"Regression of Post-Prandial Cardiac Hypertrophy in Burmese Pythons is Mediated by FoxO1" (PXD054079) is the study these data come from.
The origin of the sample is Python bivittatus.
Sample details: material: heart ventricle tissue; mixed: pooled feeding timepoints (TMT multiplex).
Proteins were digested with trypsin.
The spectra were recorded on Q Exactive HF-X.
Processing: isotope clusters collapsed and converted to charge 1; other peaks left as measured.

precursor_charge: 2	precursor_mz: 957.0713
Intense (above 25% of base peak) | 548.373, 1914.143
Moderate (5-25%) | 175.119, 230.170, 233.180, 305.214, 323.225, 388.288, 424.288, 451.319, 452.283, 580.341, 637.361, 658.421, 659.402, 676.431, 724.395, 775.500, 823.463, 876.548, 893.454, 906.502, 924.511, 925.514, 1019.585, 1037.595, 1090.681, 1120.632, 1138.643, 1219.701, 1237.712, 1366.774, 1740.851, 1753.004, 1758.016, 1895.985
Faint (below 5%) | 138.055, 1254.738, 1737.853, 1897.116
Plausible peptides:
#1 [+304.2071]-FQGSVTLTVQPK[+304.2071]: 99%
Chemical formula: C75[13C]14H147N17[15N]4O24; Calculated monoisotopic mass: 1912.1279 Da; Precursor error: +0.1 ppm; Cleavages seen: 11 of 11; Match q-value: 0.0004
Assignments:
m/z 305.214: tag ion
m/z 424.288: a1
m/z 451.319: y1
m/z 452.283: b1
m/z 548.373: y2
m/z 580.341: b2
m/z 637.361: b3
m/z 658.421: y3-H2O
m/z 659.402: y3-NH3
m/z 676.431: y3
m/z 724.395: b4
m/z 775.500: y4
m/z 823.463: b5
m/z 876.548: y5
m/z 906.502: b6-H2O
m/z 924.511: b6
m/z 925.514: b6 isotope
m/z 1019.585: b7-H2O
m/z 1037.595: b7
m/z 1090.681: y7
m/z 1120.632: b8-H2O
m/z 1138.643: b8
m/z 1219.701: b9-H2O
m/z 1237.712: b9